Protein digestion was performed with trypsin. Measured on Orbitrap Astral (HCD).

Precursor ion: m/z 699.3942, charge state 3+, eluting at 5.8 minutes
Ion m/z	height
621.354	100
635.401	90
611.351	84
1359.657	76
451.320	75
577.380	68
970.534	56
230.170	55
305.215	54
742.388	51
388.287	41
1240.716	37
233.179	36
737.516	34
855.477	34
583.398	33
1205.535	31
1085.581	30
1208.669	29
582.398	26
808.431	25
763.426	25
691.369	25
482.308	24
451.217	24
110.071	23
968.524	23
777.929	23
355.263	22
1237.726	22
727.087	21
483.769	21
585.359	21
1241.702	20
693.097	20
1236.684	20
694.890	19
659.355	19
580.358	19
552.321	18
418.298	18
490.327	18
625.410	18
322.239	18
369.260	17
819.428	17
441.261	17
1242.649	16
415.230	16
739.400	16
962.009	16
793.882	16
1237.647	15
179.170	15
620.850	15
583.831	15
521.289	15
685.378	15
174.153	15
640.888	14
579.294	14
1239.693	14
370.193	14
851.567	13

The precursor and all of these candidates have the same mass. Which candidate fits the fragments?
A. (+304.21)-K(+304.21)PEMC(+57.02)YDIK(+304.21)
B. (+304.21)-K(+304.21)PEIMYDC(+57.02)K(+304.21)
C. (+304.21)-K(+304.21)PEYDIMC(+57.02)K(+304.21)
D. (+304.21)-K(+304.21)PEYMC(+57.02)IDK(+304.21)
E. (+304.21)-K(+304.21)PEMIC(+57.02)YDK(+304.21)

Candidate C: (+304.21)-K(+304.21)PEYDIMC(+57.02)K(+304.21). b and y ions matched in the spectrum: 5 for A, 6 for B, 10 for C, 5 for D and 5 for E.

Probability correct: 0.99
Fragment matches: 305.215 tag ion | 369.260 b1++ | 451.320 y1 | 482.308 b3++ | 611.351 y2 | 621.354 b5++ | 737.516 b1 | 742.388 y3 | 855.477 y4 | 1241.702 b5 | 1359.657 y8